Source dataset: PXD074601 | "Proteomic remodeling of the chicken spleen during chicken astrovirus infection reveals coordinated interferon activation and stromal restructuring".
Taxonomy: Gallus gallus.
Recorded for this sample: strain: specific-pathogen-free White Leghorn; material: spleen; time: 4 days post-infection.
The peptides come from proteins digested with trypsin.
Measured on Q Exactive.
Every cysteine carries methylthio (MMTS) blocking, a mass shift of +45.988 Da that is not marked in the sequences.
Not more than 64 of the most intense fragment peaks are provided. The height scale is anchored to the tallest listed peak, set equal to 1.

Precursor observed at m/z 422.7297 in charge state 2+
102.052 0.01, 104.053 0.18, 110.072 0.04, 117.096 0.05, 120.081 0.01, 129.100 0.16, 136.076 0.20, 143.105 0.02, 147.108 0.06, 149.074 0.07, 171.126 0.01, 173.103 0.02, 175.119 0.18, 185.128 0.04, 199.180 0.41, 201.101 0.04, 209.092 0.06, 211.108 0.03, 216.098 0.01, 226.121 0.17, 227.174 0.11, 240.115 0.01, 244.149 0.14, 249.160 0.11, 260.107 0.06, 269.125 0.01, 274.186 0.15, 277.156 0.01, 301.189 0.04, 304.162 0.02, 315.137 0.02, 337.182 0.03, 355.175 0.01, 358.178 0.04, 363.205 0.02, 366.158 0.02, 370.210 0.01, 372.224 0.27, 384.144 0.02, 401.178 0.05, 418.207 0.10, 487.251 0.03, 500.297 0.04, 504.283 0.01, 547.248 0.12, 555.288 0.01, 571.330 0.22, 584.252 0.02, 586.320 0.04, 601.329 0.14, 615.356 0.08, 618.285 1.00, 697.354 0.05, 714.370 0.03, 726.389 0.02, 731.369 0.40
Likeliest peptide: ILAENER [confident, 99%]
Formula: C35H61N11O13
Precursor mass error: -0.2 ppm
Explained intensity: 46%
Cleavages seen: 6 of 6
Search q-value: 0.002
From protein: Lamin-B1 (LMNB1, P14731)
Residues whose order the peaks leave open: none
Assignments: y1 (175.119), internal LA (185.128), a2 (199.180), b2 (227.174), y2 (304.162), y3-NH3 (401.178), y3 (418.207), y4 (547.248), y5 (618.285), y6 (731.369)